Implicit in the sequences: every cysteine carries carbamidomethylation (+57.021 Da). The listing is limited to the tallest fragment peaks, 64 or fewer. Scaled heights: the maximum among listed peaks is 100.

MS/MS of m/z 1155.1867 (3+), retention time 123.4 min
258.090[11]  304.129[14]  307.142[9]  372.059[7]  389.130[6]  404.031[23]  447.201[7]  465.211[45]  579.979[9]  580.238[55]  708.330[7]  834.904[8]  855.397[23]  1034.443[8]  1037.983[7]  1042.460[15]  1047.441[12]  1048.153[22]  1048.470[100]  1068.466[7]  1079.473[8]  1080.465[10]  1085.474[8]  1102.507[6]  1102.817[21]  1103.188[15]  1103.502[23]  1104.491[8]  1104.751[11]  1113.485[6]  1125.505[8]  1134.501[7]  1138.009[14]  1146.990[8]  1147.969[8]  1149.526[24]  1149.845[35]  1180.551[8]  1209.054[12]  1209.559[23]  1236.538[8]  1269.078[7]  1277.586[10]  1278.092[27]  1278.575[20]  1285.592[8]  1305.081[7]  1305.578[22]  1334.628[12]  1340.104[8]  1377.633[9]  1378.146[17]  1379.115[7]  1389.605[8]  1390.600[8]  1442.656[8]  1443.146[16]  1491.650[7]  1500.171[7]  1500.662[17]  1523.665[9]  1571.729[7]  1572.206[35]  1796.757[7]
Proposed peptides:
1. ASYPCMSLHGGIDQYDRDSIINDFKN[Deamidated]GTCK (90%)
Matched intensity: 45%; Backbone bonds with an ion: 13 of 29; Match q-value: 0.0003
Marked peaks: 307.142 y2 +CK, 465.211 y4 +GT, 580.238 y5 +N[Deamidated], 708.330 y6 +K, 855.397 y7 +F, 834.904 y14^2, 1037.983 y17^2 +QYD, 1180.551 y20^2 +GID, 1209.054 y21^2 +G, 1277.586 y22^2 +H, 1377.633 y24^2 +SL, 1443.146 y25^2 +M, 1571.729 y27^2 +PC, 1047.441 b9, 1389.605 b13, 1305.081 b23^2, 1442.656 b25^2 +FK, 1500.171 b26^2 +N[Deamidated], 447.201 y4-H2O, 1269.078 y22-NH3^2, 304.129 b3-H2O, 1068.466 b19-H2O^2, 1125.505 b20-NH3^2, 1491.650 b26-NH3^2, 1149.526 precursor-NH3^3, 389.130 int. PCM, 1209.559 y21^2+i, 1278.092 y22^2+i, 1378.146 y24^2+i, 1390.600 b13+i, 1500.662 b26^2+i

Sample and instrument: Organisms in this study: Homo sapiens and Mus musculus. Proteolysis: trypsin. Acquired on Q Exactive.